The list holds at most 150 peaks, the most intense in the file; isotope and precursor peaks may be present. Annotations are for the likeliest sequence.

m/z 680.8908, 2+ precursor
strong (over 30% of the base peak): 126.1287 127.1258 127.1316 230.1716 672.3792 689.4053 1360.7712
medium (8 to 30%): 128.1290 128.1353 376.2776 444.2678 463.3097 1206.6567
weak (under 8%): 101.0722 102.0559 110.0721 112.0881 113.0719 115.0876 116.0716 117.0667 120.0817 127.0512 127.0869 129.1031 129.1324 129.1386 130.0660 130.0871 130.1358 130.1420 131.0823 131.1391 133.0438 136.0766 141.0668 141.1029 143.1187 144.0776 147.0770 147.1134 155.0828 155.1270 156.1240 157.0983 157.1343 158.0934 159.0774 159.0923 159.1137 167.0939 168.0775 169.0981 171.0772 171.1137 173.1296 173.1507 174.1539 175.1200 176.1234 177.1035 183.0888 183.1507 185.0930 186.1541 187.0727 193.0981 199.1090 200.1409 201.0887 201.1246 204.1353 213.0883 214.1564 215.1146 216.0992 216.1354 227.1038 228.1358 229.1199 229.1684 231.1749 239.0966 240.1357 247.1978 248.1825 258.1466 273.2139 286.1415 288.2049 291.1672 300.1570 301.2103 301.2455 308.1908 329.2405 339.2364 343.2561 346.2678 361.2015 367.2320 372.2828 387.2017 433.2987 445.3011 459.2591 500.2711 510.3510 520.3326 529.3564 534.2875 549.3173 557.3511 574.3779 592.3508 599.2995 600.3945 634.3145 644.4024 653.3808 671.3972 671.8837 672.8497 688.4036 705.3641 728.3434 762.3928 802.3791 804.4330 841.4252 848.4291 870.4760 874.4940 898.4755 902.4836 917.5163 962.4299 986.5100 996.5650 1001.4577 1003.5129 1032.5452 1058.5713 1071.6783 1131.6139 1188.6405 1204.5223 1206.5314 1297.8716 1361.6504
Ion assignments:
| m/z | ion |
|---|---|
| 376.2776 | y1+ |
| 463.3097 | y2+ |
| 592.3508 | y3+ |
| 689.4053 | y4+ |
| 804.4330 | y5+ |
| 917.5163 | y6+ |
| 459.2591 | y6++ |
| 1032.5452 | y7+ |
| 329.2405 | b1+ |
| 444.2678 | b2+ |
| 557.3511 | b3+ |
| 672.3792 | b4+ |
| 898.4755 | b6+ |
| 445.3011 | y2-H2O+ |
| 671.3972 | y4-H2O+ |
| 301.2455 | a1+ |
| 529.3564 | a3+ |
| 870.4760 | a6+ |
| 671.8837 | precursor-H2O++ |
| 1360.7712 | precursor+ |
| 185.0930 | internal DP-CO |
| 199.1090 | internal PE-CO |
| 201.1246 | internal DI-CO |
| 213.0883 | internal DP |
| 227.1038 | internal PE |
| 229.1199 | internal DI |
| 102.0559 | immonium E |
| 230.1716 | tag ion |
| 126.1287 | tag reporter |
| 127.1258 | tag reporter |
| 127.1316 | tag reporter |
| 128.1290 | tag reporter |
| 128.1353 | tag reporter |
| 129.1324 | tag reporter |
| 129.1386 | tag reporter |
| 130.1358 | tag reporter |
| 130.1420 | tag reporter |
| 131.1391 | tag reporter |
| 231.1749 | tag ion iso1 |
ID: (+229.16)-VDIDPESK(+229.16) - high
PTMs: a TMT 6/10/11-plex tag on the N-terminus and a TMT 6/10/11-plex tag on K8 | Monoisotopic mass: 1359.7651 Da | Precursor mass error: +1.4 ppm | Share of listed intensity explained: 79% | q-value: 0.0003 | Protein match: DUF5666 domain-containing protein (H16_A0496, Q0KEC5) | Residues: 45-52 | Species: Cupriavidus necator | Precursor neutral mass: 1359.767 Da | Cleavage: one end was not made by the enzyme | Order not fixed by the main ion series: none

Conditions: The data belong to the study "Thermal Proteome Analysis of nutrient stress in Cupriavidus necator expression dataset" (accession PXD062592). The sample was sourced from Cupriavidus necator H16. The peptides result from digestion with trypsin. Instrument = Q Exactive. Charge deconvolution was applied to those fragments whose charge was readable.